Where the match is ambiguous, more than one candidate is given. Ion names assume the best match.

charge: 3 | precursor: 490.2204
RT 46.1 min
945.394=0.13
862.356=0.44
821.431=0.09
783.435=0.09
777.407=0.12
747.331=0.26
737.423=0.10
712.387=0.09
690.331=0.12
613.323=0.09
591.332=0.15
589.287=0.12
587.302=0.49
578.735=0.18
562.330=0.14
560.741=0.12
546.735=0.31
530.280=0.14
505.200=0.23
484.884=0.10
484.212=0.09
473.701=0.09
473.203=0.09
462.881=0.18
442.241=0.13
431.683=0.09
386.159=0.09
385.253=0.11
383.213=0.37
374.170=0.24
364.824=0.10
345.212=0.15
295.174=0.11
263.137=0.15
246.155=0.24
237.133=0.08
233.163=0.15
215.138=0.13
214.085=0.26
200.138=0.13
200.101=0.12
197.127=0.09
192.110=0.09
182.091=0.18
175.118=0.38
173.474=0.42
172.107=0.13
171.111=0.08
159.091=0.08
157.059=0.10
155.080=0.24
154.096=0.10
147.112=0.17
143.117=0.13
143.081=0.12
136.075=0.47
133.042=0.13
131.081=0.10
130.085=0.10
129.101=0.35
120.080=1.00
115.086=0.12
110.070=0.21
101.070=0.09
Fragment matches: 175.118 y1+ +R, 246.155 y2+ +A, 383.213 y3+ +H, 192.110 y3++, 530.280 y4+ +F, 587.302 y5+ +G, 747.331 y6+ +C[Carbamidomethyl], 374.170 y6++, 862.356 y7+ +D, 431.683 y7++, 505.200 y8++ +M[Oxidation], 578.735 y9++ +F, 386.159 y9+++, 200.101 b2+ +QA, 945.394 y8-CH4SO+, 473.203 y8-CH4SO++, 546.735 y9-CH4SO++, 182.091 b2-H2O+, 295.174 b3-H2O+, 442.241 b4-H2O+, 101.070 a1+, 172.107 a2+, 484.212 p-H2O+++, 110.070 imm. H, 120.080 imm. F, 133.042 imm. C(cam), 473.701 y8-CH4SO++ 13C
Proposed peptide: QAIFM[Oxidation]DC[Carbamidomethyl]GFHAR 99%
Formula: C63H93N19O18S2
Theoretical neutral mass: 1467.6387 Da
Error: +0.4 ppm
Bonds covered: 10 of 11
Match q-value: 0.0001
Measured neutral mass: 1467.639 Da
Residues the ladder does not order: Q1-A2

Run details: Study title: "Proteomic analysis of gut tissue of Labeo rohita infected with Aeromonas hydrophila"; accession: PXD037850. Sample source (organism): Labeo rohita. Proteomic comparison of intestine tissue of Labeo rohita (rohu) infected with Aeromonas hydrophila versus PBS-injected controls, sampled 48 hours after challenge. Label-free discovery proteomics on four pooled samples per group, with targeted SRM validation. Sample conditions: material: intestine tissue; treatment: vehicle (PBS injection); time: 48 hours post infection. Protease for the digest: trypsin. MS/MS on Orbitrap Fusion, fragmentation by HCD.